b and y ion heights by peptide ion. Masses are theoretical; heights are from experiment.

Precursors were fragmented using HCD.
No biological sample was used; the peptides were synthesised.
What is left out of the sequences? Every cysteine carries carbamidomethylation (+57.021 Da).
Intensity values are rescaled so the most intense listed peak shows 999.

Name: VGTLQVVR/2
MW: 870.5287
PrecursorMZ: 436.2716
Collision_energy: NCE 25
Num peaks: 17
157.097 220 b_2
175.119 140 y_1
251.161 30 y_4^2
258.145 220 b_3
274.187 140 y_2
307.703 110 y_5^2
358.227 120 y_6^2
371.229 30 b_4
373.256 360 y_3
386.737 40 y_7^2
499.287 30 b_5
501.314 999 y_4
598.356 20 b_6
614.398 490 y_5
697.424 20 b_7
715.446 410 y_6
772.468 949 y_7

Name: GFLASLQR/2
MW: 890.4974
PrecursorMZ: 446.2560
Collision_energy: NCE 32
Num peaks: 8
175.119 100 y_1
205.097 280 b_2
303.178 50 y_2
318.181 120 b_3
416.262 80 y_3
503.294 589 y_4
574.331 999 y_5
687.415 569 y_6

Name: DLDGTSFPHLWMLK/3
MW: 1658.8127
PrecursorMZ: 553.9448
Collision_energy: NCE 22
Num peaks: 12
147.113 20 y_1
229.118 240 b_2
344.145 70 b_3
462.760 30 y_7^2
536.294 30 y_8^2
542.259 20 b_10^2
577.317 20 y_4
579.810 70 y_9^2
630.334 50 y_10^2
658.845 280 y_11^2
716.358 999 y_12^2
924.512 80 y_7

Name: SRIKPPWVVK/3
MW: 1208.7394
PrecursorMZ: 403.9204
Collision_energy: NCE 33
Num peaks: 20
147.113 410 y_1
243.163 20 b_4^2
244.140 490 b_2
246.181 240 y_2
291.690 699 b_5^2
314.694 60 y_5^2
340.216 170 b_6^2
345.250 190 y_3
357.224 170 b_3
363.221 180 y_6^2
433.256 420 b_7^2
482.790 360 b_8^2
485.319 999 b_4
531.329 160 y_4
532.324 110 b_9^2
582.372 120 b_5
628.382 410 y_5
725.434 170 y_6
865.504 20 b_7
964.573 30 b_8

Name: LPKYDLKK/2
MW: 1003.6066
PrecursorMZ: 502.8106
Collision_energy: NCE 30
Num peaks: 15
147.113 150 y_1
211.144 90 b_2
275.208 30 y_2
339.239 40 b_3
388.292 100 y_3
397.742 160 y_6^2
429.758 30 b_7^2
446.269 999 y_7^2
503.319 709 y_4
617.329 110 b_5
666.382 130 y_5
730.413 60 b_6
794.477 190 y_6
858.508 80 b_7
891.530 220 y_7

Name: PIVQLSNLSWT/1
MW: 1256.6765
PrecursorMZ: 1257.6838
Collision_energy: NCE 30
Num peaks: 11
211.144 410 b_2
306.145 40 y_2
310.213 430 b_3
438.271 999 b_4
551.355 629 b_5
638.387 310 b_6
752.430 320 b_7
865.514 480 b_8
948.479 20 y_8
952.546 130 b_9
1138.625 20 b_10

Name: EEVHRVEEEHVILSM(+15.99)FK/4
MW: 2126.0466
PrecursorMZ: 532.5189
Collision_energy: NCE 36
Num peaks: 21
147.113 236 y_1
259.092 250 b_2
294.181 472 y_2
425.530 28 b_10^3
440.220 139 b_7^2
441.217 166 y_3
504.741 55 b_8^2
528.249 624 y_4
569.262 250 b_9^2
590.638 111 y_14^3
623.661 83 y_15^3
637.792 513 b_10^2
641.333 999 y_5
651.321 125 b_5
687.326 111 b_11^2
750.389 42 b_6
754.417 694 y_6
853.485 153 y_7
879.432 347 b_7
1008.474 166 b_8
1137.517 430 b_9

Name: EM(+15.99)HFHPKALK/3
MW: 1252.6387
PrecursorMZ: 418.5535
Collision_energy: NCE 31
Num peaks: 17
147.113 559 y_1
260.197 190 y_2
277.085 50 b_2
278.694 999 y_5^2
331.234 440 y_3
347.224 130 y_6^2
414.144 80 b_3
420.758 170 y_7^2
459.329 340 y_4
489.288 330 y_8^2
554.274 30 b_9^2
556.382 849 y_5
561.213 80 b_4
562.805 30 y_9^2
693.441 130 y_6
698.271 60 b_5
840.509 70 y_7

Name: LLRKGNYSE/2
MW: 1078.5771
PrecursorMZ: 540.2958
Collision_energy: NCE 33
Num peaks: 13
148.060 300 y_1
235.092 639 y_2
341.722 140 b_6^2
383.277 999 b_3
398.156 150 y_3
423.253 430 b_7^2
466.769 370 b_8^2
511.371 529 b_4
568.393 210 b_5
682.436 719 b_6
697.315 130 y_6
845.499 310 b_7
932.531 120 b_8

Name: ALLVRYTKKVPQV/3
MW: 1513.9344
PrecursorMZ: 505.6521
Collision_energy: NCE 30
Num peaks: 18
118.086 70 y_1
185.128 270 b_2
246.145 20 y_2
298.213 20 b_3
343.198 290 y_3
442.266 30 y_4
537.345 30 b_9^2
559.838 50 y_9^2
570.361 20 y_5
586.879 90 b_10^2
609.372 240 y_10^2
635.406 30 b_11^2
665.914 999 y_11^2
698.456 10 y_6
699.435 130 b_12^2
722.456 100 y_12^2
945.588 10 b_8
1172.751 10 b_10

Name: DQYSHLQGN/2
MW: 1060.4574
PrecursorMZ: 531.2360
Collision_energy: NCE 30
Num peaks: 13
133.061 999 y_1
190.082 350 y_2
244.093 749 b_2
318.141 40 y_3
407.156 20 b_3
431.225 50 y_4
568.284 90 y_5
631.247 100 b_5
655.316 220 y_6
744.331 170 b_6
818.379 579 y_7
872.390 260 b_7
929.411 110 b_8

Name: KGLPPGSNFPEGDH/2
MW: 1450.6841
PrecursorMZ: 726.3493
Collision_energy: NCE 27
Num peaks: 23
156.077 380 y_1
186.124 30 b_2
271.104 40 y_2
299.208 300 b_3
328.125 110 y_3
396.261 80 b_4
457.168 10 y_4
528.723 90 y_10^2
550.335 20 b_6
554.221 190 y_5
577.249 999 y_11^2
633.791 30 y_12^2
701.289 40 y_6
751.410 30 b_8
898.478 100 b_9
902.364 20 y_8
959.385 50 y_9
1056.438 180 y_10
1124.573 50 b_11
1153.491 380 y_11
1181.595 20 b_12
1296.622 100 b_13
1323.596 20 y_13

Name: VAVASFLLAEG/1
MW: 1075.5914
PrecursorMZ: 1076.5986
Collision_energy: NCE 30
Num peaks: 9
171.113 345 b_2
270.181 454 b_3
276.119 145 y_3
341.218 454 b_4
428.250 254 b_5
575.319 944 b_6
688.403 999 b_7
801.487 400 b_8
872.524 145 b_9